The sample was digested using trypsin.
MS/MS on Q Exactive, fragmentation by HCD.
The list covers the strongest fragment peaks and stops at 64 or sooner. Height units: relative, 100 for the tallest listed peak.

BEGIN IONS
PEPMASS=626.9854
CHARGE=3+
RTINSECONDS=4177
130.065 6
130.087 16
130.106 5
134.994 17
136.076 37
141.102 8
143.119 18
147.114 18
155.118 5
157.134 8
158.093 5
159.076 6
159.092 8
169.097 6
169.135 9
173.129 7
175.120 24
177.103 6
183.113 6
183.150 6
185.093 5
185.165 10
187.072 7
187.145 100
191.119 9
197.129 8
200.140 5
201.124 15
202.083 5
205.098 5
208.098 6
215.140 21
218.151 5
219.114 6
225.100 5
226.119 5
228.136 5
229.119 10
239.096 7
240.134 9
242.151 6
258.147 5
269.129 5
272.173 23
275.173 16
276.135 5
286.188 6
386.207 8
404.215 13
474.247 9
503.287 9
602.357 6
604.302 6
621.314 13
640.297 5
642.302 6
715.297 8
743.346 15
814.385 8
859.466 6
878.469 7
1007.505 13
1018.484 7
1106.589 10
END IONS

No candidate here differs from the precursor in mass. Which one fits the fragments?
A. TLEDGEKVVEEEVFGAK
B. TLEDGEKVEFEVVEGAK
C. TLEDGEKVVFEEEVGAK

Answer: B

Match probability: 99%
Annotation:
| m/z | ion |
|---|---|
| 187.145 | a2 |
| 215.140 | b2 |
| 147.114 | y1 |
| 275.173 | y3 |
| 130.087 | y1-17 |
| 201.124 | y2-17 |
| 621.314 | prec-17^3+ |
| 404.215 | y4 |
| 1007.505 | y9 |
| 229.119 | int. VE |
| 1106.589 | y10 |
| 503.287 | y5 |
| 386.207 | y4-18 |
| 197.129 | b2-18 |
| 187.072 | int. GE |
| 878.469 | y8 |
| 602.357 | y6 |
| 159.076 | int. GE-28 |
| 258.147 | y3-17 |
| 200.140 | y2-18 |
| 218.151 | y2 |